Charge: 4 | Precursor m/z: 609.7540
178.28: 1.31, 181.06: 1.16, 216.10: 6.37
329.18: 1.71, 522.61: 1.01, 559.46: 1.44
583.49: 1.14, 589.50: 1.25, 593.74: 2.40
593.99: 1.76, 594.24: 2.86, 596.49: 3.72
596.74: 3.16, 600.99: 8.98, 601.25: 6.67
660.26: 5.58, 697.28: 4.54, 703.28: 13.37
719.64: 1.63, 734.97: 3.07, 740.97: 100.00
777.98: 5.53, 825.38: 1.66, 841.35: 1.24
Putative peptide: SQLEC[+57.0215]HSDQNM[+15.9949]HQAEEW[+15.9949]FK - 0.30
Precursor neutral mass: 2434.987 Da
Fragment annotation:
m/z 740.97: y17^3+
m/z 703.28: y16^3+
m/z 216.10: b2
m/z 660.26: y15^3+
m/z 329.18: b3
m/z 825.38: y6
m/z 841.35: y13^2+

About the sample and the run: The sample is from Mus musculus. Enzymatic digestion was performed using trypsin. MS2 spectra: CID, acquired on LTQ Orbitrap.